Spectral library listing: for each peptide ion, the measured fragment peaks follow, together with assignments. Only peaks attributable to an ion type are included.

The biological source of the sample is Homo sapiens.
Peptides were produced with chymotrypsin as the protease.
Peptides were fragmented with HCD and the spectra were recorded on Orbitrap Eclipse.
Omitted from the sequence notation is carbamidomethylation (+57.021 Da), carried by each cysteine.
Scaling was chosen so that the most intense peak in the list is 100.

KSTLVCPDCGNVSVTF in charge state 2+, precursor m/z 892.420
120.0805;19 (imm(F))
133.0429;12 (imm(C(cam)))
159.1125;20 (internal VS-CO)
166.0861;36 (y1)
173.1284;16 (internal VT-CO)
187.1077;15 (internal VS)
201.1228;22 (internal VT)
249.1228;14 (y2-H2O)
267.1338;100 (y2)
288.1546;15 (internal SVT)
373.1173;22 (internal CPD)
402.2731;9 (a4)
430.2664;19 (b4)
501.3416;23 (a5)
511.3246;16 (b5-H2O)
529.3355;60 (b5)
544.1826;29 (internal PDCGN)
643.2522;34 (internal PDCGNV)
661.3767;13 (a6)
666.3155;17 (b12++)
671.3568;15 (b6-H2O)
689.3665;49 (b6)
901.4503;26 (b8)
1061.4790;9 (b9)
1062.4752;10 (b9 isotope)
1118.5011;16 (b10)
1232.5443;39 (b11)
1303.6233;10 (a12)
1331.6099;13 (b12)
1400.6417;12 (b13-H2O)
1401.6292;20 (b13-NH3)
1517.7141;8 (b14)
How sure: near certain, 99%

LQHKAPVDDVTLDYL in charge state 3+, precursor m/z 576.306
132.1015;27 (y1)
136.0754;100 (imm(Y))
242.1490;11 (b2)
281.1611;11 (b5-NH3++)
295.1655;19 (y2)
379.2094;14 (b3)
502.7634;20 (b9++)
543.2831;13 (b10-H2O++)
552.2977;24 (b10++)
578.3408;18 (b5)
593.8155;16 (b11-H2O++)
602.8196;23 (b11++)
716.8744;9 (b13++)
1004.5067;9 (b9)
1103.5829;11 (b10)
How sure: near certain, 99%

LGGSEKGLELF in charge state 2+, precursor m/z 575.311
120.0806;70 (imm(F))
143.1176;31 (a2)
166.0860;86 (y1)
171.1127;45 (b2)
200.1390;12 (a3)
228.1339;17 (b3)
279.1706;28 (y2)
297.1562;12 (b4-H2O)
572.3031;17 (b6)
629.3252;18 (b7)
742.4100;23 (b8)
853.4415;12 (b9-H2O)
871.4510;100 (b9)
984.5331;24 (b10)
1036.5309;24 (y10)
1037.5356;25 (y10 isotope)
How sure: near certain, 99%